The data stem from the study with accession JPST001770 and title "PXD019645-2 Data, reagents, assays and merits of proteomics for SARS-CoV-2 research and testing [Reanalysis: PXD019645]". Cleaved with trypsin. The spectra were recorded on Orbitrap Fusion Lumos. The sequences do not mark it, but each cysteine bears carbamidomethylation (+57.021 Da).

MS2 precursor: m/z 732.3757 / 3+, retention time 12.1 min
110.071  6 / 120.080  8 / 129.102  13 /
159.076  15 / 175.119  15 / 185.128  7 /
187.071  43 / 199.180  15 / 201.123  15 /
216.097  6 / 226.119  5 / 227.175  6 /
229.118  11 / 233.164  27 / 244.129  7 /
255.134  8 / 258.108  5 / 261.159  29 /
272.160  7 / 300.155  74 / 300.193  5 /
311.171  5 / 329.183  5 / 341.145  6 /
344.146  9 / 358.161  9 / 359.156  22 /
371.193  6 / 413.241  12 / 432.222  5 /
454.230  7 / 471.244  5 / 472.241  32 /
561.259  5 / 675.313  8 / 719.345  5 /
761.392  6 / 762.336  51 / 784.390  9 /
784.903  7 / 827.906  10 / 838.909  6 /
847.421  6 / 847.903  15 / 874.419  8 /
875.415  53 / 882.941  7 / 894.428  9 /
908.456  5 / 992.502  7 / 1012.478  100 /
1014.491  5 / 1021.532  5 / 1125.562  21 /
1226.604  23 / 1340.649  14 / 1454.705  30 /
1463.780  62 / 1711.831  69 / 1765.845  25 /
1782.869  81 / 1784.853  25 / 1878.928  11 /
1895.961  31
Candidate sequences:
1. DALLAGSLNNTLHLSNEQER - high, 99%
Mods: none
Calculated monoisotopic mass: 2194.0978 Da
Error: +3.4 ppm
Backbone bonds with an ion: 17 of 19
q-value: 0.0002
Order not shown by the fragments: D1-A2, Q18-E19
Peak labels: H immonium at 110.071; a2 at 159.076; y1 at 175.119; internal-AL at 185.128; b2 at 187.071; internal-LL-CO at 199.180; internal-SL at 201.123; internal-NT at 216.097; internal-LL at 227.175; internal-EQ at 258.108; a3 at 272.160; b3 at 300.155; internal-NTL-H2O at 311.171; internal-NTL at 329.183; b4 at 413.241; y3 at 432.222; y4 at 561.259; y5 at 675.313; y12-NH3++ at 719.345; y6 at 762.336; y13++ at 784.390; y14++ at 827.906; y15-H2O++ at 847.421; y15-NH3++ at 847.903; y7 at 875.415; y16-H2O++ at 882.941; y8 at 1012.478; y9 at 1125.562; y10 at 1226.604; y11 at 1340.649; y12 at 1454.705; y15 at 1711.831; y16-NH3 at 1765.845; y16 at 1782.869; y17-NH3 at 1878.928; y17 at 1895.961